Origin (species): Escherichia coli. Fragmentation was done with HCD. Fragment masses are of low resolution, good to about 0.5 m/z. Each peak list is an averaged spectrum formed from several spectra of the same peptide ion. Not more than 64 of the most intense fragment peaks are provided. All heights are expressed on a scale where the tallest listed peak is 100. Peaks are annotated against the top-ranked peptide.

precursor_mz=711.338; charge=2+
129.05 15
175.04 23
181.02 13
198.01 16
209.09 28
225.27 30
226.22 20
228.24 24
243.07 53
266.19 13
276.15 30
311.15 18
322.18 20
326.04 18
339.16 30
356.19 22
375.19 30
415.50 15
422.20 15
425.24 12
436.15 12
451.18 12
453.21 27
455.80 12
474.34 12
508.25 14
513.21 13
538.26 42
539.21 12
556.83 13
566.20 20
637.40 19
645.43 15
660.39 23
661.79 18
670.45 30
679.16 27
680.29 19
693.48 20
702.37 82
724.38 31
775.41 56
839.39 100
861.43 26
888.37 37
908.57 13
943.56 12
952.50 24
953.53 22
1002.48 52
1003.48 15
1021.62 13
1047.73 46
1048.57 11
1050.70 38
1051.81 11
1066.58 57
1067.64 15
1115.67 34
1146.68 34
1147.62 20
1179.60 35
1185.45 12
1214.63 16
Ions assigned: 175.04 y1, 322.18 y2, 451.18 y3, 538.26 y4, 637.40 y5, 724.38 y6, 839.39 y7, 952.50 y8, 1066.58 y9, 1179.60 y10, 243.07 b2, 356.19 b3, 339.16 b3-NH3, 453.21 b4-NH3, 943.56 a9, 702.37 precursor-H2O++, 539.21 y4 isotope, 1067.64 y9 isotope
Potential peptides:
1. QNLNIDSVSEM(ox)R, 99%
Modifications: oxidation on M11; Calculated monoisotopic mass: 1420.6616 Da; Bond coverage: 10 of 11; Taxon: Escherichia coli